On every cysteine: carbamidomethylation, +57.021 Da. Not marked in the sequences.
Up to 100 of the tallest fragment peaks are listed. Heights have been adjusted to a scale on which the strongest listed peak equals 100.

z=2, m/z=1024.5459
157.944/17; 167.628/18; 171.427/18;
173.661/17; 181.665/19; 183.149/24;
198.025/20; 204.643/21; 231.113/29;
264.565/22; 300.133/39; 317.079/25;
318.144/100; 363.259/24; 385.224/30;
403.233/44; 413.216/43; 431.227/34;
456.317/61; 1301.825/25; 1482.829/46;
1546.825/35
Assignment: [+26.0157]-FGSIAPSM[+15.9949]TNFVANLPLVK - weak
Labelled peaks:
318.144,b3+
456.317,y4+
1482.829,y14-CH4SO+
403.233,a4+
413.216,b4-H2O+
300.133,b3-H2O+
1546.825,y14+
431.227,b4+
231.113,b2+

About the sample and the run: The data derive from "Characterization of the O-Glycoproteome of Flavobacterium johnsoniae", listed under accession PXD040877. Sample source (organism): Flavobacterium johnsoniae UW101. Proteins were proteolysed with trypsin. Acquisition instrument: Orbitrap Fusion Lumos.